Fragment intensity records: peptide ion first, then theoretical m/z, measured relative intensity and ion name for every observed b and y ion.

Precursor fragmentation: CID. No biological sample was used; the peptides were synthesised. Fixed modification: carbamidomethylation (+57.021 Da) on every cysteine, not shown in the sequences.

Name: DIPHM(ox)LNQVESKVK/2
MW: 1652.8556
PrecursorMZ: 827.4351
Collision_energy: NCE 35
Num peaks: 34
246.181 1 y2
326.171 1 b3
374.276 1 y3
409.243 1 y7²⁺
419.200 1 b7²⁺
461.308 3 y4
463.230 1 b4
466.264 1 y8²⁺
483.229 1 b8²⁺
532.763 1 b9²⁺
590.351 4 y5
596.324 2 y10²⁺
597.285 1 b10²⁺
610.265 2 b5
640.801 3 b11²⁺
664.853 8 y11²⁺
689.419 2 y6
704.848 11 b12²⁺
713.380 100 y12²⁺
723.349 2 b6
754.382 8 b13²⁺
769.922 34 y13²⁺
837.392 1 b7
931.521 3 y8
965.451 3 b8
1044.605 5 y9
1064.519 2 b9
1191.640 5 y10
1193.562 3 b10
1280.594 2 b11
1328.699 1 y11
1408.689 1 b12
1425.752 1 y12
1507.757 1 b13

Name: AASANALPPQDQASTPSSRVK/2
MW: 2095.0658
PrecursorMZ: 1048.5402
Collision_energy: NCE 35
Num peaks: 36
402.282 1 y3
415.194 1 b5
486.231 2 b6
489.314 1 y4
588.304 1 y11²⁺
599.315 3 b7
652.334 1 y12²⁺
673.399 11 y6
696.367 1 b8
700.860 1 y13²⁺
749.386 32 y14²⁺
774.447 3 y7
805.928 5 y15²⁺
841.447 4 y16²⁺
861.479 4 y8
898.469 3 y17²⁺
921.479 1 b10
925.953 1 b19²⁺
932.516 7 y9
975.487 2 b20²⁺
977.503 5 y19²⁺
1036.506 6 b11
1060.575 17 y10
1164.564 1 b12
1175.601 3 y11
1235.601 1 b13
1303.660 1 y12
1322.634 1 b14
1400.713 5 y13
1423.681 2 b15
1497.766 100 y14
1520.734 1 b16
1610.850 4 y15
1681.887 1 y16
1694.798 1 b18
1949.968 1 b20

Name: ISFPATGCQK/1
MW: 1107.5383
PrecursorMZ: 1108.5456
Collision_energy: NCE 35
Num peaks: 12
435.202 6 y3
492.223 14 y4
516.282 1 b5
593.271 26 y5
617.329 1 b6
664.308 4 y6
674.351 1 b7
761.361 100 y7
834.381 2 b8
908.429 44 y8
962.440 5 b9
995.461 10 y9

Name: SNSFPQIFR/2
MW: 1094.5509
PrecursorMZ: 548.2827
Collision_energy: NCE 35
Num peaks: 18
175.119 2 y1
202.082 11 b2
289.114 7 b3
322.187 12 y2
330.695 6 y5²⁺
404.229 3 y6²⁺
435.271 4 y3
436.183 13 b4
447.745 3 y7²⁺
504.767 1 y8²⁺
533.235 1 b5
563.330 2 y4
660.383 100 y5
661.294 29 b6
774.378 5 b7
807.451 14 y6
894.483 22 y7
921.446 2 b8

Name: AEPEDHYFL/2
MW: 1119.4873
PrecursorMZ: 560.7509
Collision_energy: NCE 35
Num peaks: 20
201.087 4 b2
279.170 1 y2
290.150 1 y4²⁺
298.140 1 b3
340.138 1 b6²⁺
412.185 1 y6²⁺
427.182 1 b4
442.234 1 y3
460.711 100 y7²⁺
495.204 13 b8²⁺
525.232 1 y8²⁺
542.209 5 b5
579.293 1 y4
679.268 1 b6
694.320 1 y5
823.362 1 y6
842.332 1 b7
920.415 23 y7
989.400 4 b8
1049.457 1 y8

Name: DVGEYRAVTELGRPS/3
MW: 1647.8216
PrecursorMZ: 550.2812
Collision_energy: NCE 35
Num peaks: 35
180.106 1 y3²⁺
203.103 8 y2
215.103 8 b2
265.158 1 y5²⁺
272.124 2 b3
329.680 2 y6²⁺
359.204 3 y3
380.203 11 y7²⁺
396.188 3 b7²⁺
401.167 6 b4
416.225 48 y4
429.738 3 y8²⁺
445.722 22 b8²⁺
465.256 4 y9²⁺
496.246 9 b9²⁺
529.309 22 y5
560.767 15 b10²⁺
564.230 2 b5
617.309 45 b11²⁺
624.838 15 y11²⁺
645.820 3 b12²⁺
658.352 7 y6
689.360 5 y12²⁺
717.870 100 y13²⁺
720.331 6 b6
723.870 19 b13²⁺
759.400 18 y7
767.405 6 y14²⁺
772.397 12 b14²⁺
791.368 5 b7
858.468 2 y8
890.437 6 b8
929.505 1 y9
991.484 1 b9
1120.527 4 b10

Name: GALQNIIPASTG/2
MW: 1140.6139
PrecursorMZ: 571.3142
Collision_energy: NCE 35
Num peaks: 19
177.087 1 y2
242.150 4 b3
264.119 1 y3
335.156 1 y4
370.208 3 b4
432.209 100 y5
484.251 12 b5
545.293 75 y6
597.336 58 b6
658.377 1 y7
710.420 90 b7
772.420 5 y8
807.472 2 b8
878.509 3 b9
900.479 1 y9
965.541 6 b10
1013.563 1 y10
1066.589 1 b11
1084.600 1 y11

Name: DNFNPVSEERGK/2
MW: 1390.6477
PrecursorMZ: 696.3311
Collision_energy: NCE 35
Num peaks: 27
204.134 1 y2
230.077 9 b2
353.180 1 y6²⁺
360.235 8 y3
377.146 7 b3
451.241 9 y8²⁺
489.278 11 y4
491.188 7 b4
508.262 16 y9²⁺
581.796 22 y10²⁺
588.241 3 b5
594.768 1 b10²⁺
618.321 7 y5
623.278 1 b11²⁺
638.818 64 y11²⁺
687.310 13 b6
705.353 20 y6
774.342 3 b7
804.421 6 y7
901.474 100 y8
903.384 4 b8
1015.517 19 y9
1032.427 2 b9
1162.585 2 y10
1188.528 3 b10
1245.549 2 b11
1276.628 1 y11

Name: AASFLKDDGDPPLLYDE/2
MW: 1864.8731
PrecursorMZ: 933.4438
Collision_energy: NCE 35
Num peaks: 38
263.087 1 y2
377.182 1 b4
426.151 8 y3
453.222 1 b9²⁺
490.266 3 b5
539.235 10 y4
559.262 1 b11²⁺
607.788 1 b12²⁺
618.361 1 b6
652.319 1 y5
664.330 5 b13²⁺
688.814 1 y12²⁺
720.872 15 b14²⁺
733.388 2 b7
745.357 2 y13²⁺
749.372 4 y6
802.404 31 b15²⁺
818.891 2 y14²⁺
846.424 100 y7
848.415 14 b8
859.917 9 b16²⁺
862.407 2 y15²⁺
897.925 1 y16²⁺
905.436 5 b9
961.451 3 y8
1018.473 5 y9
1020.463 99 b10
1117.516 1 b11
1133.500 1 y10
1214.569 1 b12
1248.527 5 y11
1327.653 21 b13
1376.622 4 y12
1440.737 18 b14
1489.706 1 y13
1603.800 1 b15
1636.774 1 y14
1718.827 1 b16

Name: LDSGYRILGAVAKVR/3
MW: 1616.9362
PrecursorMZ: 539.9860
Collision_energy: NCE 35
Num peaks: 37
175.119 1 y1
229.118 6 b2
237.163 2 y4²⁺
274.187 3 y2
286.698 3 y5²⁺
316.150 1 b3
322.216 2 y6²⁺
346.672 1 b6²⁺
350.727 4 y7²⁺
373.172 1 b4
402.282 8 y3
403.214 3 b7²⁺
407.269 2 y8²⁺
459.756 2 b8²⁺
473.319 21 y4
488.267 1 b9²⁺
523.785 2 b10²⁺
572.388 7 y5
573.319 4 b11²⁺
608.838 1 b12²⁺
623.393 7 y11²⁺
643.425 3 y6
651.904 21 y12²⁺
672.885 1 b13²⁺
692.336 2 b6
695.420 100 y13²⁺
700.446 16 y7
722.420 2 b14²⁺
752.933 44 y14²⁺
805.420 4 b7
813.531 1 y8
918.504 2 b8
926.615 1 y9
975.526 1 b9
1046.563 4 b10
1145.631 1 b11
1216.668 1 b12

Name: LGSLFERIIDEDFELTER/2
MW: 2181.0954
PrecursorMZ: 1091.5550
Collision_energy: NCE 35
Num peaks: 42
304.162 1 y2
371.229 1 b4
405.209 1 y3
515.308 1 b9²⁺
518.293 11 y4
518.297 11 b5
637.343 1 b11²⁺
647.336 2 y5
647.340 2 b6
690.338 1 y11²⁺
694.856 1 b12²⁺
768.389 17 y12²⁺
768.391 17 b13²⁺
794.404 59 y6
803.441 5 b7
832.910 1 y13²⁺
832.912 1 b14²⁺
889.454 2 b15²⁺
906.444 2 y14²⁺
909.431 11 y7
916.525 2 b8
939.978 1 b16²⁺
962.986 2 y15²⁺
1004.499 1 b17²⁺
1006.502 5 y16²⁺
1029.609 7 b9
1035.013 3 y17²⁺
1038.474 92 y8
1144.636 100 b10
1153.501 8 y9
1266.585 7 y10
1273.679 7 b11
1379.669 7 y11
1388.706 40 b12
1535.770 2 y12
1535.774 2 b13
1664.813 6 y13
1664.817 6 b14
1777.901 2 b15
1811.881 1 y14
1878.948 1 b16
1924.965 1 y15